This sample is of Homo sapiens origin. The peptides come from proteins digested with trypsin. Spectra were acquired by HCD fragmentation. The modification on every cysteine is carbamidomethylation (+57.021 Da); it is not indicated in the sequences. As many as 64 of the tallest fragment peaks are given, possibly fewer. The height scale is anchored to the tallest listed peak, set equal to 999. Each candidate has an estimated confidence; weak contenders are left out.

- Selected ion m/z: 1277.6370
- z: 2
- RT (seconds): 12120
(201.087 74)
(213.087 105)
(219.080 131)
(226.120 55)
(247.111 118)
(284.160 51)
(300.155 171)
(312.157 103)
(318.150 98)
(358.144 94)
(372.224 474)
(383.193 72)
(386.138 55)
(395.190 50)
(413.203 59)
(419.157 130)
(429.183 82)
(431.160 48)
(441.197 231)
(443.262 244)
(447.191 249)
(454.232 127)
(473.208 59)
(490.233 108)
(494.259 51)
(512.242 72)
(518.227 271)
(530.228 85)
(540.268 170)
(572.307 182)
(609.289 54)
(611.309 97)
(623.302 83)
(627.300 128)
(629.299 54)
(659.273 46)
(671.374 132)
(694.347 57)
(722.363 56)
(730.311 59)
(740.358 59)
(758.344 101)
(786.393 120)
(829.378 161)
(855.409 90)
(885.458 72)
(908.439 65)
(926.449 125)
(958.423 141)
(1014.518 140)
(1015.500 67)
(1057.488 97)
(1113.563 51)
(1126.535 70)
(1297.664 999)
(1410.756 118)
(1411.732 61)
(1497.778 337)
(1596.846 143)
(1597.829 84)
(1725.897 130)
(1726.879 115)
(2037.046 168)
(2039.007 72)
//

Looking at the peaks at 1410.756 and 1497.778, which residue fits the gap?
The gap equals 87.022 and corresponds to serine (S), which has a residue mass of 87.032.

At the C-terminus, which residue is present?
That is lysine (K).

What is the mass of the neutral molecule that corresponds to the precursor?
2553.259 Da, the result of (m/z minus 1.00728) times 2.

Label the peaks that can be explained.
372.22 (y4); 443.26 (y5 +A); 572.31 (y6 +E); 671.37 (y7 +V); 786.39 (y8 +D); 885.46 (y9 +V); 1014.52 (y10 +E); 1113.56 (y11 +V); 1297.66 (y13 +PS); 1410.76 (y14 +L); 1497.78 (y15 +S); 1596.85 (y16 +V); 1725.90 (y17 +E); 2037.05 (y20 +PDV); 201.09 (b2 +AE); 300.16 (b3 +V); 447.19 (b4 +M(+15.99)); 518.23 (b5 +A); 730.31 (b7 +PD); 829.38 (b8 +V); 958.42 (b9 +E); 1057.49 (b10 +V); 383.19 (b4-CH4SO); 429.18 (b4-H2O); 454.23 (b5-CH4SO); 490.23 (a5); 213.09 (int(PD)); 219.08 (int(M(+15.99)A)); 226.12 (int(APG)); 247.11 (int(VM(+15.99))); 284.16 (int(PSV)); 312.16 (int(PDV)); 318.15 (int(VM(+15.99)A)); 413.20 (int(PSVE)); 431.16 (int(M(+15.99)APD)); 441.20 (int(PDVE)); 540.27 (int(PDVEV)); 627.30 (int(PDVEVS))

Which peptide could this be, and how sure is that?
AEVM(+15.99)APDVEVSLPSVEVDVEAPGAK
Chance of being right: 99%